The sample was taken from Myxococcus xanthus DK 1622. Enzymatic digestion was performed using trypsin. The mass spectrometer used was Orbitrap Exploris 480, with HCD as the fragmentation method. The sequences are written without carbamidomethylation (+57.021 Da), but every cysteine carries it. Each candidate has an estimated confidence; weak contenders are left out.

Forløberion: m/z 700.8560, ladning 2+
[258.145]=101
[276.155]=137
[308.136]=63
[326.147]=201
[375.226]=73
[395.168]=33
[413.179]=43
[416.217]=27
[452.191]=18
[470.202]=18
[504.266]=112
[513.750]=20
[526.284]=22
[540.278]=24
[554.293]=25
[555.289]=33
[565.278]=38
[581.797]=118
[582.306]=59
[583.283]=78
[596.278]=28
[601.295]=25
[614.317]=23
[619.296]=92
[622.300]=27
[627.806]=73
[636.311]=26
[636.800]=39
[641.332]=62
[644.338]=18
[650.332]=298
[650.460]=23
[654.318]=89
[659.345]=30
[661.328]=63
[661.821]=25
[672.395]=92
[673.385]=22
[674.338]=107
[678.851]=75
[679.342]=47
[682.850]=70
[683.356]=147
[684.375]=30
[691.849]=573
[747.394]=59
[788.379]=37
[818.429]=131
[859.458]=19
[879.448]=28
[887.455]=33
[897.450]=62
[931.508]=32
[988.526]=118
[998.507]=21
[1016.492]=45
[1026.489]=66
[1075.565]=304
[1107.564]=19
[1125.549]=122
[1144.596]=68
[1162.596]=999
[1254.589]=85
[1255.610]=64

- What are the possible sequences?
  #1 THSSGLAKDEVEK (prob. 0.99)

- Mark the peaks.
  276.155 y2, 375.226 y3, 504.266 y4, 619.296 y5, 747.394 y6, 818.429 y7, 931.508 y8, 988.526 y9, 1075.565 y10, 1162.596 y11, 581.797 y11 2+, 650.332 y12 2+, 326.147 b3, 413.179 b4, 470.202 b5, 583.283 b6, 654.318 b7, 897.450 b9, 1026.489 b10, 513.750 b10 2+, 1125.549 b11, 1254.589 b12, 627.806 b12 2+, 258.145 y2-H2O, 1144.596 y11-H2O, 641.332 y12-H2O 2+, 308.136 b3-H2O, 395.168 b4-H2O, 452.191 b5-H2O, 565.278 b6-H2O, 636.311 b7-H2O, 879.448 b9-H2O, 1107.564 b11-H2O, 555.289 a6, 691.849 parent-H2O 2+

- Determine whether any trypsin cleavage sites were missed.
  n = 1; after K8.